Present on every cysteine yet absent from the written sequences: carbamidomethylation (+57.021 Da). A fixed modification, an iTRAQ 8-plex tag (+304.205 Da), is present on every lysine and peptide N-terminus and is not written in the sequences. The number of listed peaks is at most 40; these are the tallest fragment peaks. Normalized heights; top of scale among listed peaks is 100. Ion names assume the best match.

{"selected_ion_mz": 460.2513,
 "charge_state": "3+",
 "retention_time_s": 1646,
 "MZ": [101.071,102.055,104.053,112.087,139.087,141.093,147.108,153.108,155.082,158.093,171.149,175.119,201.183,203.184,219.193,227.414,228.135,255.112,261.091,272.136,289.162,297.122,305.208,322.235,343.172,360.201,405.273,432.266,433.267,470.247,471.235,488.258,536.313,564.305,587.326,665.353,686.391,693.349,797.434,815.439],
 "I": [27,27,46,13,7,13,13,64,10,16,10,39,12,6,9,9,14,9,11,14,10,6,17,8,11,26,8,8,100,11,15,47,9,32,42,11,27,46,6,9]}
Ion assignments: 175.119: y1+ | 289.162: y2+ | 360.201: y3+ | 488.258: y4+ | 587.326: y5+ | 686.391: y6+ | 815.439: y7+ | 433.267: b1+ | 564.305: b2+ | 693.349: b3+ | 158.093: y1-NH3+ | 272.136: y2-NH3+ | 343.172: y3-NH3+ | 470.247: y4-H2O+ | 471.235: y4-NH3+ | 797.434: y7-H2O+ | 405.273: a1+ | 536.313: a2+ | 665.353: a3+ | 228.135: int(VQ) | 261.091: int(ME) | 101.071: imm Q | 102.055: imm E | 104.053: imm M | 112.087: imm R-NH3
Rank 1: QMEVVQANR - 99%
PTMs: only the fixed ones
Formula: C50[13C]7H99N18[15N]O18S
Explained intensity: 75%

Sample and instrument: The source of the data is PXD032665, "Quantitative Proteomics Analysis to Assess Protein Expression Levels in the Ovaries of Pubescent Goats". The sample was taken from Capra hircus. Sample conditions: strain: Anhui white goat; material: ovary; itraq mix: prepubertal and pubertal ovaries. The sample was digested using trypsin. MS/MS acquired on Q Exactive HF.